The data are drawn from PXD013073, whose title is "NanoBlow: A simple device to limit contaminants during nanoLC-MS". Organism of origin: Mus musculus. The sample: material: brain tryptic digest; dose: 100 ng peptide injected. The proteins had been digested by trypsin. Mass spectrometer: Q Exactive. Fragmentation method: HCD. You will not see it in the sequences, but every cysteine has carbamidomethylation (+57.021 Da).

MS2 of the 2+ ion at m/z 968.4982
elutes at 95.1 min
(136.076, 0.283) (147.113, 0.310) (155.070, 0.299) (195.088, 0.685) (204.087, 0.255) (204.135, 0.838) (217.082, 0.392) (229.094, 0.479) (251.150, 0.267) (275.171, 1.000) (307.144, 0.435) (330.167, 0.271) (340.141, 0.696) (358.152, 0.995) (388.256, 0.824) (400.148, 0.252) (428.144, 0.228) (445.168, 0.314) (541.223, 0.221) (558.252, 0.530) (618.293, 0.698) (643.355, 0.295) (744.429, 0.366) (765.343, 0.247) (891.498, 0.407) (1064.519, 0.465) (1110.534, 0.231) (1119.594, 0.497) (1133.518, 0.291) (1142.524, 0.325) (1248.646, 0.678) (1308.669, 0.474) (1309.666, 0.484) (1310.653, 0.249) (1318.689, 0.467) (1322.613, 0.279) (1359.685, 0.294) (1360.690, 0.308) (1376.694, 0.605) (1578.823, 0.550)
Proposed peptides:
* HGYPLILYDVFPDVCK, 0.90
Error: +11.2 ppm; Matched intensity: 31%; Cleavages seen: 6 of 15; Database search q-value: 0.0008; From protein: 3-hydroxyisobutyrate dehydrogenase, mitochondrial (Hibadh, Q99L13); Residues: 60-75; Organism: Mus musculus; Observed mass: 1934.982 Da
Ions assigned:
- 136.076: imm. Y
- 147.113: y1
- 195.088: b2
- 307.144: y2
- 340.141: b3-H2O
- 358.152: b3
- 618.293: y5
- 1142.524: y9
- 1318.689: b11
- 1578.823: y13